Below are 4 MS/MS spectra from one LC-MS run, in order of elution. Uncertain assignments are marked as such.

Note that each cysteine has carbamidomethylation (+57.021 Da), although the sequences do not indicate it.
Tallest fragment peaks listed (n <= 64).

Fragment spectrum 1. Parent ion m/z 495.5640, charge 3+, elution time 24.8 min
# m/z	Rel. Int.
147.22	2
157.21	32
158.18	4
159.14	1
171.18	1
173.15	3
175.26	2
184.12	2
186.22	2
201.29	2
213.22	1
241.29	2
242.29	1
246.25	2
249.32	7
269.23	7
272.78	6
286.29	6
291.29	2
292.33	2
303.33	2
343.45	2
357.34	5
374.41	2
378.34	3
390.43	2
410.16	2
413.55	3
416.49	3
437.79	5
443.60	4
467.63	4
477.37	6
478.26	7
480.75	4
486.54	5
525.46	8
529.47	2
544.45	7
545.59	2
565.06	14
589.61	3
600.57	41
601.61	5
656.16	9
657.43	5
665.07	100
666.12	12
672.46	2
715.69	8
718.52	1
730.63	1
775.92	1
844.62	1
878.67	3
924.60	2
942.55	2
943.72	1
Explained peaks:
378.34 y(4)
525.46 y(5)
672.46 y(6)
529.47 y(9)(2+)
565.06 y(10)(2+)
600.57 y(11)(2+)
665.07 y(12)(2+)
157.21 b(2)
286.29 b(3)
357.34 b(4)
480.75 b(9)(2+)
656.16 y(12)-H2O(2+)
What it could be:
1. GVEAARDNM[+15.9949]FSGSK (prob. 0.99)
Mods: oxidation on M9
Theoretical neutral mass: 1483.6725 Da
Order not fixed by the main ion series: G1-V2, R6-N8, S11-K14

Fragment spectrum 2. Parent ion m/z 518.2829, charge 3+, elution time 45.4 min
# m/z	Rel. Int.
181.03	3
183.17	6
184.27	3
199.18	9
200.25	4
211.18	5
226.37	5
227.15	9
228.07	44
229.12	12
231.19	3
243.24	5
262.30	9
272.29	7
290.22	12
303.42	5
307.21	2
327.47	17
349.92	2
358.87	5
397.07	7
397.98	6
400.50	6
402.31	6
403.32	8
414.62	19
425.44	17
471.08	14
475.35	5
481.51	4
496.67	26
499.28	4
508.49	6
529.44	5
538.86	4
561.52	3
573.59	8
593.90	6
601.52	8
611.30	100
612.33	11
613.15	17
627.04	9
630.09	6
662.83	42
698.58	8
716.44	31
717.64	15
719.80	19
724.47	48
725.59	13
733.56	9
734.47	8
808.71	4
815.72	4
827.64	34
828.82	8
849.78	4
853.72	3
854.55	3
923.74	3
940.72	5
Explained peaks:
290.22 y(2)
403.32 y(3)
940.72 y(8)
471.08 y(8)(2+)
662.83 y(12)(2+)
719.80 y(13)(2+)
211.18 b(2)-H2O
414.62 b(8)(2+) or y(7)(2+)
827.64 b(8) or y(7)
What it could be:
1. DIIISAITEGHLDR (prob. 0.98)
Mods: none
Theoretical neutral mass: 1551.8257 Da
Order not fixed by the main ion series: I3-A6, I7-H11, D13-R14

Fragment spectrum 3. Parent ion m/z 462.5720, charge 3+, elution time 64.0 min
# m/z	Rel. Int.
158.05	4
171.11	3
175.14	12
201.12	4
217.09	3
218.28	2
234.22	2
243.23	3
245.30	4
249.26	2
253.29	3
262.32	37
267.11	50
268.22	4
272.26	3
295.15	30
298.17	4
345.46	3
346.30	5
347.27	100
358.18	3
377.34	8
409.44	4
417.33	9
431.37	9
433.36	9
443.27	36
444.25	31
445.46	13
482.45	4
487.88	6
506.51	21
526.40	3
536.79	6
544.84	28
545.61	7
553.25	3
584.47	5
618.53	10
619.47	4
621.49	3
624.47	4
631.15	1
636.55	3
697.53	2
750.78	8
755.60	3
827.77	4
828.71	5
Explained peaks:
175.14 y(1)
262.32 y(2)
487.88 y(9)(2+)
636.55 b(6)
482.45 b(5)-NH3
618.53 b(6)-H2O
347.27 y(6)(2+) or b(7)(2+)
619.47 b(6)-H2O iso1
What it could be:
1. SPARSHGSTRSSR (prob. 0.60)

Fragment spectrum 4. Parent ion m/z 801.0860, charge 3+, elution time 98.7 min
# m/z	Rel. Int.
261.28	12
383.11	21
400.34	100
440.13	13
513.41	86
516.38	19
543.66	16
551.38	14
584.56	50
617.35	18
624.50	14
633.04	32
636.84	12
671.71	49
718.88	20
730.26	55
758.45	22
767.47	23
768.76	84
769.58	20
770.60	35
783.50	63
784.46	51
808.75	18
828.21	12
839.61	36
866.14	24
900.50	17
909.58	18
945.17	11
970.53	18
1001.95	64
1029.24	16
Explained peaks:
400.34 y(3)
584.56 y(5)
671.71 y(6)
770.60 y(7)
970.53 b(8)
866.14 b(15)(2+)
909.58 b(16)(2+)
543.66 y(10)-H2O(2+)
839.61 b(7)-H2O
900.50 b(16)-H2O(2+)
513.41 y(4) or b(4)
945.17 y(17)(2+) or b(17)(2+)
1001.95 b(18)(2+) or y(18)(2+)
What it could be:
1. NRQNCALLEQAYAVVSALPQR (prob. 0.90)
Mods: only the fixed ones
Theoretical neutral mass: 2400.2332 Da
Order not fixed by the main ion series: N1-L8, E9-V14, A17-L18, P19-R21

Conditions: The peptides come from proteins digested with trypsin. Low-resolution MS/MS; allow 0.5 m/z on fragment masses.